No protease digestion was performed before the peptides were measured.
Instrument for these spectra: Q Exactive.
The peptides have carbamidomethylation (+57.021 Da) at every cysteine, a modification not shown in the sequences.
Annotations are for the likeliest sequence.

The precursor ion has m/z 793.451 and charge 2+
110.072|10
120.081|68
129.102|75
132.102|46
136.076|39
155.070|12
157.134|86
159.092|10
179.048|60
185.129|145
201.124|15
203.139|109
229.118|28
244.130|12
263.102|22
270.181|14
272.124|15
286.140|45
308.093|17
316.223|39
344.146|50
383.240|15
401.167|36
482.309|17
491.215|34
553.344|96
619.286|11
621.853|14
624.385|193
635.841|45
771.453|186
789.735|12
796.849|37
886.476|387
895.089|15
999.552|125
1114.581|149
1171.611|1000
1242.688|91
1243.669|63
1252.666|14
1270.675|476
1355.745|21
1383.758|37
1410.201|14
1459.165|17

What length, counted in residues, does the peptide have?
Number of residues: 15.

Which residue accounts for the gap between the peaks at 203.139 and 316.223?
The gap amounts to 113.084; the matching residue is leucine or isoleucine (L/I) at residue mass 113.084.

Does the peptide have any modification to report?
Yes, it is modified: acetylation on the N-terminus.

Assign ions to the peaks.
132.102 = y1, 203.139 = y2, 316.223 = y3, 383.240 = b3, 482.309 = b4, 553.344 = b5, 624.385 = b6, 771.453 = b7, 886.476 = b8, 999.552 = b9, 1114.581 = b10, 1171.611 = b11, 1270.675 = b12, 635.841 = b12++, 1383.758 = b13, 185.129 = y2-H2O, 1252.666 = b12-H2O, 1242.688 = a12, 201.124 = int DL-CO, 229.118 = int DL, 263.102 = int FD, 270.181 = int GVL, 272.124 = int DGV, 286.140 = int LDG, 344.146 = int DLD, 401.167 = int DLDG, 491.215 = int FDLD, 120.081 = imm(F)

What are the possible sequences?
[Acetyl]-ALRVAAFDLDGVLAL (99%)

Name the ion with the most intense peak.
m/z 1171.611, ion b11, the first 11 residues (ALRVAAFDLDG), charge 1+.

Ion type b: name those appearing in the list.
b3, b4, b5, b6, b7, b8, b9, b10, b11, b12 and b13.

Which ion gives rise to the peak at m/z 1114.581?
m/z 1114.581 is assigned as b10, that is, the first 10 residues (ALRVAAFDLD), charge 1+.

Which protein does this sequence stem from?
Bifunctional epoxide hydrolase 2 (Ephx2, P34914), residues 2 to 16.